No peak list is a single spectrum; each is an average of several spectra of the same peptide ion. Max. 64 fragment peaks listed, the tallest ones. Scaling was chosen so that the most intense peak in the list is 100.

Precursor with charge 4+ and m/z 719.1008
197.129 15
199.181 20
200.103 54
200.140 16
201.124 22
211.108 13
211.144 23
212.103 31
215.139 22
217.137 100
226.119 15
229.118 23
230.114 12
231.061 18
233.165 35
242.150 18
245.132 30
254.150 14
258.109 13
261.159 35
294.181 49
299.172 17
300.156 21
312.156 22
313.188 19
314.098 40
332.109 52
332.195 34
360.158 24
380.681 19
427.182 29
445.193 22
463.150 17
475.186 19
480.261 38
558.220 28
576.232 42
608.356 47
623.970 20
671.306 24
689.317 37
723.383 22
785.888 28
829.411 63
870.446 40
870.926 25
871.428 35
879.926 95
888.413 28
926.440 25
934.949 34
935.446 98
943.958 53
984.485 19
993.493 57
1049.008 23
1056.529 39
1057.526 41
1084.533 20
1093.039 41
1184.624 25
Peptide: LMDDTIAQVQTSGEAEKWFDKWFK
Assignment confidence: secure
Theoretical neutral mass: 2872.3742 Da; Intensity explained: 79%; Source protein: Glutamate/aspartate import solute-binding protein (gltI, P37902); Taxon: Escherichia coli; Order not fixed by the main ion series: L1-M2, G13-E16, F23-K24
Ion assignments:
197.129: internal TI-H2O
200.103: internal AQ
212.103: internal QT-H2O
215.139: internal TI
217.137: a2+
230.114: internal QT
231.061: internal DD
245.132: b2+
258.109: internal GEA
294.181: y2+
299.172: internal AQV
313.188: internal IAQ
314.098: internal DDT-H2O
332.109: internal DDT
360.158: b3+
445.193: internal DDTI
463.150: internal MDDT
475.186: b4+
480.261: y3+
558.220: b5-H2O+
576.232: b5+
608.356: y4+
671.306: b6-H2O+
689.317: b6+
723.383: y5+
785.888: y12++
829.411: y13++
870.446: y6+
870.926: y14-H2O++
871.428: y14-H2O++ isotope
879.926: y14++
888.413: b8+
934.949: y15-H2O++
935.446: y15-NH3++
943.958: y15++
984.485: y16-H2O++
993.493: y16++
1049.008: y17-NH3++
1056.529: y7+
1057.526: y17++
1084.533: y18-NH3++
1093.039: y18++
1184.624: y8+

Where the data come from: The sample was taken from Escherichia coli. Precursor fragmentation: HCD.